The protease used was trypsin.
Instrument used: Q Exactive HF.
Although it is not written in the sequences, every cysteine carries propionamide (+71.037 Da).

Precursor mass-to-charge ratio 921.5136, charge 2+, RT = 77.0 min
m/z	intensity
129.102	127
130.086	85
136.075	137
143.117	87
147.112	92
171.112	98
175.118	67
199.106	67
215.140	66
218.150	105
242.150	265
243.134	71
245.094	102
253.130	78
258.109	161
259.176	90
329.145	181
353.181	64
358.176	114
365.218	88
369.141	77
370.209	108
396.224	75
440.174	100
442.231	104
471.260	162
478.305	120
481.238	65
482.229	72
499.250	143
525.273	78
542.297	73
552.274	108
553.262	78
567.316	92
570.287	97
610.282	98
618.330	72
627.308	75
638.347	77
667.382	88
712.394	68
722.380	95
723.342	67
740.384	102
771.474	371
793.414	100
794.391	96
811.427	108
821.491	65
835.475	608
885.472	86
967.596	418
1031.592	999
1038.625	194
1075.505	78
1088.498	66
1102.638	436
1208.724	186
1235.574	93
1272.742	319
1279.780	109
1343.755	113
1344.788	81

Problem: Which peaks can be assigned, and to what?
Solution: y(1)+ +K at 147.112; y(2)+ +A at 218.150; y(3)+ +F at 365.218; y(4)+ +I at 478.305; y(7)+ +PM(ox)I at 835.475; y(9)+ +PV at 1031.592; y(10)+ +A at 1102.638; y(12)+ +GL at 1272.742; b(3)+ +AGL at 242.150; b(4)+ +Q at 370.209; b(5)+ +E at 499.250; b(6)+ +A at 570.287; b(7)+ +G at 627.308; b(8)+ +L at 740.384; b(9)+ +A at 811.427; y(1)-H2O+ at 129.102; y(1)-NH3+ at 130.086; y(7)-CH4SO+ at 771.474; y(9)-CH4SO+ at 967.596; y(13)-CH4SO+ at 1279.780; b(4)-NH3+ at 353.181; b(5)-H2O+ at 481.238; b(5)-NH3+ at 482.229; b(6)-H2O+ at 552.274; b(6)-NH3+ at 553.262; b(7)-NH3+ at 610.282; b(8)-H2O+ at 722.380; b(9)-H2O+ at 793.414; a(8)+ at 712.394; int GL-CO at 143.117; int GL at 171.112; int PM(ox) at 245.094; int QE at 258.109; int QEA at 329.145; int PM(ox)I at 358.176; int LQEA at 442.231; int PM(ox)II at 471.260; int PM(ox)IIF at 618.330; int PVPM(ox)II at 667.382

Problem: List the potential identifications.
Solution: AGLQEAGLAPVPM(ox)IIFAK
Probability: 0.99
Not ruled out: none in contention

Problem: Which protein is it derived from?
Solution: Uroporphyrinogen decarboxylase (UROD, A0AAA9RWR1), residues 246 to 263.